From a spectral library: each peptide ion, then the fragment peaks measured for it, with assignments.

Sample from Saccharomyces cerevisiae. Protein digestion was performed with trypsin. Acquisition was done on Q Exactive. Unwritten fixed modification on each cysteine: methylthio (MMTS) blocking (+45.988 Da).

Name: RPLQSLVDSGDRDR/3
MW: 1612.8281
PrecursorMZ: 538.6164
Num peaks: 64
112.087 63 immonium R-NH3
120.081 39
129.102 60
130.086 33
131.118 28
136.076 36
143.117 92
147.112 35
157.108 88 y1-H2O
175.118 354 y1
183.149 81 PL-CO internal
209.139 42
211.143 39 PL internal
223.627 287 y3++
237.134 117 b2-NH3
242.148 30 LQ internal
251.101 40
279.096 39
290.144 35 y2
291.672 18 b5++
301.187 74
332.207 41
339.203 39 PLQ internal
342.674 74
344.160 48 y6-H2O++
344.654 49 y6-NH3++
353.166 999 y6++
453.246 232
495.303 34 b4
518.932 74
520.285 36
531.212 64
532.612 105 prec-H2O+++
532.941 180 prec-NH3+++
547.281 99
549.224 30
564.324 48 b5-H2O
582.333 150 b5
601.268 45 y5-NH3
632.353 18
667.422 45 a6
680.845 29 y12++
684.347 79
688.301 70 y6-NH3
695.331 39
695.419 106 b6
711.854 34 b13-NH3++
720.365 156 b13++
720.864 157 b13++ isotope
729.368 240 y13++
731.379 51
760.316 27
777.894 43
794.486 38 b7
803.326 135 y7-NH3
808.432 34
833.442 44
837.527 43
850.466 18
892.486 97 b8-NH3
902.396 43 y8-NH3
905.481 86
909.512 512 b8
1168.589 81 b11
Probability: 99%